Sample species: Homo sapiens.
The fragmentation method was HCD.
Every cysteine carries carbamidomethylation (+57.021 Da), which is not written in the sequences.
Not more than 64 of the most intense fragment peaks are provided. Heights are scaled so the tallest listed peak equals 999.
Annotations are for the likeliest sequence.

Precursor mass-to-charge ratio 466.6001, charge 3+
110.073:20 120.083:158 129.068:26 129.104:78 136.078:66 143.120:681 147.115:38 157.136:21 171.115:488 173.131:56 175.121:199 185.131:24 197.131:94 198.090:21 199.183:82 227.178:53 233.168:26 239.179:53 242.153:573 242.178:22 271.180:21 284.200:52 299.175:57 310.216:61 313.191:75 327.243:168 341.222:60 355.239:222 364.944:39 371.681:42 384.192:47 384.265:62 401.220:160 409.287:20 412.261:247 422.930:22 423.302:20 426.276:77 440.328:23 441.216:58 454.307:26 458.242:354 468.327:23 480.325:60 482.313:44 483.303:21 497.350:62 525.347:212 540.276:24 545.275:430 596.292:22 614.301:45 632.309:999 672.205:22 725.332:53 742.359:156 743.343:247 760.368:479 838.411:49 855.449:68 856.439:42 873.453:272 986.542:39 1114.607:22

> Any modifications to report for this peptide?
The answer is no.

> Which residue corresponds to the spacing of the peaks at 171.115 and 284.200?
That is a gap of 113.085, so it matches leucine or isoleucine (L/I) (residue mass 113.084).

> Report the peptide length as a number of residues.
14 residues long.

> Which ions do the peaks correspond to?
int GA = 129.07, a2 = 143.12, int AL-CO = 157.14, b2 = 171.12, y1 = 175.12, int AL = 185.13, int LL-CO = 199.18, int LL = 227.18, int LQ = 242.15, b3 = 284.20, b4 = 341.22, int LLQ = 355.24, y7-H2O++ = 371.68, y3-NH3 = 384.19, a5 = 384.27, y3 = 401.22, b5 = 412.26, int ALLQ = 426.28, y4-NH3 = 441.22, y4 = 458.24, a6 = 497.35, b6 = 525.35, y5 = 545.28, y6-H2O = 614.30, y6 = 632.31, y7-H2O = 742.36, y7-NH3 = 743.34, y7 = 760.37, y8-H2O = 855.45, y8 = 873.45, y9 = 986.54, y11 = 1114.61

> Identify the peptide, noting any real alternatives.
1) AVIGALLQSSGPER | near certain, 99%

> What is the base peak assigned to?
The peak at m/z 632.309 is y6: the last 6 residues (SSGPER), charge 1+.

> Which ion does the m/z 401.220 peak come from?
At m/z 401.220: y3, corresponding to the last 3 residues (PER), charge 1+.

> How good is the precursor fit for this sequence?
The m/z calculates to 466.5964, so the error is +7.9 ppm.

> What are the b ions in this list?
b2, b3, b4, b5 and b6.